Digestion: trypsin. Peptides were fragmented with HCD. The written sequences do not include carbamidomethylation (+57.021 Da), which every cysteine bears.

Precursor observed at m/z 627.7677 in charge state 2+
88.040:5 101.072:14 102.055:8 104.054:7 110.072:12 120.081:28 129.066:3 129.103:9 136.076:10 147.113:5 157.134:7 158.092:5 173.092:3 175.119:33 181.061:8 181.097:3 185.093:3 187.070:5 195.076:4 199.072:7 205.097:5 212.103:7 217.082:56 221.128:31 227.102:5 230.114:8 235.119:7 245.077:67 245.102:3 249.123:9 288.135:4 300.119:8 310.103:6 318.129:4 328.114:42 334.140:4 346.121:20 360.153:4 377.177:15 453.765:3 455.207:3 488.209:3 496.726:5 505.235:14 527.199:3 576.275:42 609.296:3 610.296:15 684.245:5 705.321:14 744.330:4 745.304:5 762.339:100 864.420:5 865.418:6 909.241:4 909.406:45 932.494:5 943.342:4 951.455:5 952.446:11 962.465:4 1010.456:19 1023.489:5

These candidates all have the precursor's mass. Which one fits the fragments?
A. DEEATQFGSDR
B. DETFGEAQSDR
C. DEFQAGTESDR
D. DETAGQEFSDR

Candidate B, DETFGEAQSDR. How many b and y ions does each candidate match? 4 for A, 11 for B, 4 for C and 7 for D.

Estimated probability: 0.99
Fragment annotation:
762.339: y7+
245.077: b2+
217.082: a2+
909.406: y8+
576.275: y5+
328.114: b3-H2O+
175.119: y1+
221.128: int. TF-CO
120.081: Imm-F
346.121: b3+
1010.456: y9+
377.177: y3+
705.321: y6+
505.235: y4+
101.072: Imm-Q
249.123: int. TF
102.055: Imm-E
158.092: y1-NH3+
88.040: a1+
187.070: int. GE
205.097: int. FG
496.726: y9-H2O++
334.140: int. FGE
360.153: y3-NH3+
318.129: a3+
744.330: y7-H2O+
455.207: y8++
488.209: y4-NH3+